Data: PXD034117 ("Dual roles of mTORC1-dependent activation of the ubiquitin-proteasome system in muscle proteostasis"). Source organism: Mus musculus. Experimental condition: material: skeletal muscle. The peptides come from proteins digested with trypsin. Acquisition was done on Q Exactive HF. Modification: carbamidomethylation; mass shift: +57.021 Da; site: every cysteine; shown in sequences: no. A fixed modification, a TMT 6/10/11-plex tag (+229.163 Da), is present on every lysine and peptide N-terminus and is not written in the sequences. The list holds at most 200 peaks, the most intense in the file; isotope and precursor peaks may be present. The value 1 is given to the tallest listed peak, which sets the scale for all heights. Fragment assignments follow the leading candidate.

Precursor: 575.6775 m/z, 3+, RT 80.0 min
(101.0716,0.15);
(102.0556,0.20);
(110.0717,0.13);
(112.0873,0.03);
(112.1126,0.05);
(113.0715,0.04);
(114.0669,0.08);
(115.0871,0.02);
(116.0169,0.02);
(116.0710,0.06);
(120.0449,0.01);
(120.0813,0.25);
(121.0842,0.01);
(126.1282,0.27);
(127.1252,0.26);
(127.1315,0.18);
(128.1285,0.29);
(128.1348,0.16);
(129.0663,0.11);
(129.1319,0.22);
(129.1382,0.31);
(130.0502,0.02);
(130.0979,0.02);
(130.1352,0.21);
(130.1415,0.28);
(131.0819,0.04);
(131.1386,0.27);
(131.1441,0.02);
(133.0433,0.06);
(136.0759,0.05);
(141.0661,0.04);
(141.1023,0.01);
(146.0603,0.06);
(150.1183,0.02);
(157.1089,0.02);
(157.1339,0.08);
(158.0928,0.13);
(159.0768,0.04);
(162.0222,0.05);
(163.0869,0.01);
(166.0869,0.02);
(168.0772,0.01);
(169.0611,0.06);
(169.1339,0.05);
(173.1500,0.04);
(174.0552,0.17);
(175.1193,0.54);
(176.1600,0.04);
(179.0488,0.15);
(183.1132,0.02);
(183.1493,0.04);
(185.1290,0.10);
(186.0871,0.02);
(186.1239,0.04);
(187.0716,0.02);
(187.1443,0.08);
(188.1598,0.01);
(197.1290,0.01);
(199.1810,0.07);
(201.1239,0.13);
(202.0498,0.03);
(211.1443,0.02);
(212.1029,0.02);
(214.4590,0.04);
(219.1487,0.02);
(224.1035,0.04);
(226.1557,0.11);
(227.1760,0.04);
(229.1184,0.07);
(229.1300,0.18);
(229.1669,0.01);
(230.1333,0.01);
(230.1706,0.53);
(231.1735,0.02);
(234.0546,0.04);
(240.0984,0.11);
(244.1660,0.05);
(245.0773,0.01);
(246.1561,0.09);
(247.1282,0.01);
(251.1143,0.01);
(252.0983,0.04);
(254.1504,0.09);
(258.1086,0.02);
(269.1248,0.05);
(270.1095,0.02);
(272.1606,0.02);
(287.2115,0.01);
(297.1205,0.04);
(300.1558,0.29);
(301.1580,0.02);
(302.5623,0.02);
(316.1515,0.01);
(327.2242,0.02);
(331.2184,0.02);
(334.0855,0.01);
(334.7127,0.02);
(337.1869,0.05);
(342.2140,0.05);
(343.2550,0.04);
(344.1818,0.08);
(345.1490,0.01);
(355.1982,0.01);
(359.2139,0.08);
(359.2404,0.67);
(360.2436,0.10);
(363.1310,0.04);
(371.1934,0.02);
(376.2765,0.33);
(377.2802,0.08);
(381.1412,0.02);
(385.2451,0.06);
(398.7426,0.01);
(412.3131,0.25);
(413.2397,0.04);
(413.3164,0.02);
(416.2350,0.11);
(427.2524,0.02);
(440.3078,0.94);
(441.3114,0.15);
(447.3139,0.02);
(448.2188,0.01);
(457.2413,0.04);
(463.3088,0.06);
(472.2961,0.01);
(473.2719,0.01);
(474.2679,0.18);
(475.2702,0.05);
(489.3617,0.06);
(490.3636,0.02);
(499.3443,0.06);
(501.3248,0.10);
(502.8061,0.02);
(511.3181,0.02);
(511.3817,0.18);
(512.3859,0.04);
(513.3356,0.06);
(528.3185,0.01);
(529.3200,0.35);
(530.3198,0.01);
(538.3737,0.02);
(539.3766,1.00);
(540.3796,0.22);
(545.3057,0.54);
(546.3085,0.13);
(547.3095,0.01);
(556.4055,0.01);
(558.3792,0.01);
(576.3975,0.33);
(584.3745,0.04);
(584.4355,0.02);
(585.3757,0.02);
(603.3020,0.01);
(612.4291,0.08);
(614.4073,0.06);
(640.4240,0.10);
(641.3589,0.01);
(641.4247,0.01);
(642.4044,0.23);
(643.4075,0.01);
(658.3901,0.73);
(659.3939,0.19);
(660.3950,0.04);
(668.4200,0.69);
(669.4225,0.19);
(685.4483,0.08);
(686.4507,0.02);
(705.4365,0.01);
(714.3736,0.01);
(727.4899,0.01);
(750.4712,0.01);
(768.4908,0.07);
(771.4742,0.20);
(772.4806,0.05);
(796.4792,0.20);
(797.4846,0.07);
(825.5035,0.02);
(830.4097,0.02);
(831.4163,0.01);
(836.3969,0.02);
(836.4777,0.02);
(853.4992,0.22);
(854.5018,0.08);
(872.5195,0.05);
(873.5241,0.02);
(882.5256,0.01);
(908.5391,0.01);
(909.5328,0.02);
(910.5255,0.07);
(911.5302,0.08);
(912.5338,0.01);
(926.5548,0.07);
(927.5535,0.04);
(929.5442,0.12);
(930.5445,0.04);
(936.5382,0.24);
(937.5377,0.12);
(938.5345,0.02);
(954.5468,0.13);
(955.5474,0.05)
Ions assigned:
175.1193 y1 +R
246.1561 y2 +A
359.2404 y3 +I
474.2679 y4 +D
545.3057 y5 +A
658.3901 y6 +L
771.4742 y7 +I
872.5195 y8 +T
929.5442 y9 +G
327.2242 b1 +P
440.3078 b2 +L
539.3766 b3 +V
668.4200 b4 +E
796.4792 b5 +Q
853.4992 b6 +G
954.5468 b7 +T
157.1089 y1-H2O
158.0928 y1-NH3
229.1300 y2-NH3
342.2140 y3-NH3
457.2413 y4-NH3
641.3589 y6-NH3
911.5302 y9-H2O
836.4777 b6-NH3
936.5382 b7-H2O
412.3131 a2
511.3817 a3
640.4240 a4
825.5035 a6
926.5548 a7
131.0819 internal GT-CO
141.0661 internal GT-H2O
157.1339 internal LA-CO
159.0768 internal GT
185.1290 internal LA
186.0871 internal QG
187.0716 internal AD
199.1810 internal IL-CO
201.1239 internal VE-CO
227.1760 internal IL
229.1184 internal VE
240.0984 internal EQ-H2O
254.1504 internal GTI-H2O
258.1086 internal EQ
272.1606 internal GTI
300.1558 internal LAD
371.1934 internal ADIA
385.2451 internal GTIL
413.2397 internal ILAD
101.0716 Imm-Q
102.0556 Imm-E
112.0873 Imm-R-NH3
230.1706 whole tag
126.1282 reporter ion
127.1252 reporter ion
127.1315 reporter ion
128.1285 reporter ion
128.1348 reporter ion
129.1319 reporter ion
129.1382 reporter ion
130.1352 reporter ion
130.1415 reporter ion
131.1386 reporter ion
131.1441 reporter ion
230.1333 y2-NH3 isotope
231.1735 whole tag isotope
301.1580 internal LAD isotope
360.2436 y3 isotope
413.3164 a2 isotope
441.3114 b2 isotope
475.2702 y4 isotope
512.3859 a3 isotope
540.3796 b3 isotope
546.3085 y5 isotope
547.3095 y5 2nd isotope
641.4247 a4 isotope
659.3939 y6 isotope
660.3950 y6 2nd isotope
669.4225 b4 isotope
772.4806 y7 isotope
797.4846 b5 isotope
854.5018 b6 isotope
873.5241 y8 isotope
912.5338 y9-H2O isotope
927.5535 a7 isotope
930.5445 y9 isotope
937.5377 b7-H2O isotope
938.5345 b7-H2O 2nd isotope
955.5474 b7 isotope
What it could be:
1) PLVEQGTILADIAR (near certain, 99%)
Error: +4.1 ppm; Explained intensity: 72%; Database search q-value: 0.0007